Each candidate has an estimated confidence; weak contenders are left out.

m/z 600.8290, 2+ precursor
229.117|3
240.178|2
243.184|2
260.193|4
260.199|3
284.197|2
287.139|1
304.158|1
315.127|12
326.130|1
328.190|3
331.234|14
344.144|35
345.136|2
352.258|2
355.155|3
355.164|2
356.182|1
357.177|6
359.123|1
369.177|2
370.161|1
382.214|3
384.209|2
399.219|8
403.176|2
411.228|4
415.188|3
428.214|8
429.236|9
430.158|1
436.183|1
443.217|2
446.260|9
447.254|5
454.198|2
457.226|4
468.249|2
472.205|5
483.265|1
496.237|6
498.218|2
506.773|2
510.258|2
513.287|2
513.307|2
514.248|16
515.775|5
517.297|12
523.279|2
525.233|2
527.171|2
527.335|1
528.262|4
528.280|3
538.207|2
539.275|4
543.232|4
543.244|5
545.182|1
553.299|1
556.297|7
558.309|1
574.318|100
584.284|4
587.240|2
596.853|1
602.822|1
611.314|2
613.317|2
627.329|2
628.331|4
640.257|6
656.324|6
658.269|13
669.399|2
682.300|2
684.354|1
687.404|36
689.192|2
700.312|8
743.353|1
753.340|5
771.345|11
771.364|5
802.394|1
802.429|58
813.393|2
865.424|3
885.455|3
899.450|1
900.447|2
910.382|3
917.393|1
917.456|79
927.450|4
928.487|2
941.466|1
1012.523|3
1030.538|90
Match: AVLDDIGADAIK
Reliability: 99%
Mass error: +3.1 ppm | Explained intensity: 72% | Bond coverage: 9 of 11 | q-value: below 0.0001 | Protein's organism: Caulobacter vibrioides | Order taken from the database: A1-V2, I11-K12
Interpreted peaks: 260.199 (y2) | 331.234 (y3) | 446.260 (y4) | 517.297 (y5) | 574.318 (y6) | 687.404 (y7) | 802.429 (y8) | 917.456 (y9) | 1030.538 (y10) | 515.775 (y10 2+) | 284.197 (b3) | 399.219 (b4) | 514.248 (b5) | 627.329 (b6) | 684.354 (b7) | 941.466 (b10) | 429.236 (y4-NH3) | 669.399 (y7-H2O) | 899.450 (y9-H2O) | 1012.523 (y10-H2O) | 506.773 (y10-H2O 2+) | 556.297 (y11-H2O 2+) | 496.237 (b5-H2O) | 229.117 (int LD) | 315.127 (int GADA) | 344.144 (int LDD) | 357.177 (int DIGA) | 457.226 (int LDDI)

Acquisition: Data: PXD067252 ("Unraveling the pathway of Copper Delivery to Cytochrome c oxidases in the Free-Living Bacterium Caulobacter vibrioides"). Species of origin: Caulobacter vibrioides NA1000. Proteins were digested with trypsin. Instrument = timsTOF Pro.